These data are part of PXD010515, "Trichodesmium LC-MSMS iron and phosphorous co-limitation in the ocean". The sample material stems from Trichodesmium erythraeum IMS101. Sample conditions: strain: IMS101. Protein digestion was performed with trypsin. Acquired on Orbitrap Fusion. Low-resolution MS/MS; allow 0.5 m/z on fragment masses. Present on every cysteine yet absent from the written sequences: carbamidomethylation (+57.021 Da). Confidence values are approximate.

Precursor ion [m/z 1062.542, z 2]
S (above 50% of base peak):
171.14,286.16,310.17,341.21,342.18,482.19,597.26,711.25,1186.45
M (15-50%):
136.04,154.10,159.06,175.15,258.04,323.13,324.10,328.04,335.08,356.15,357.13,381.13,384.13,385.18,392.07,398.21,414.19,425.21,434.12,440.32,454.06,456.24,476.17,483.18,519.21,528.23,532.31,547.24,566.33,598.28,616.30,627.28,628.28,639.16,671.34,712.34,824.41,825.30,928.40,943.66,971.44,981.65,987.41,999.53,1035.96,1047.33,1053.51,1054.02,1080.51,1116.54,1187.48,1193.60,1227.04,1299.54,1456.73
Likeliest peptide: VWAQGIVAIGAAYLNN[+0.9840]GDYK
Chance of being right: 0.95
Modified residues: deamidation on N16; Backbone bonds with an ion: 11 of 19; Protein match: Phosphoribosyl-AMP cyclohydrolase (Tery_2918, Q110I9); Location: 36-55; Neutral mass: 2123.069 Da
Peaks accounted for: 136.04 is Imm-Y | 159.06 is Imm-W | 258.04 is a2 | 286.16 is b2 | 310.17 is y2 | 357.13 is b3 | 425.21 is y3 | 482.19 is y4 | 597.26 is y5 | 627.28 is a6 | 711.25 is y6 | 712.34 is y6 isotope | 824.41 is y7 | 825.30 is b8 | 987.41 is y8 | 1053.51 is prec-18(2+) | 1186.45 is y11 | 1187.48 is y11 isotope | 1299.54 is y12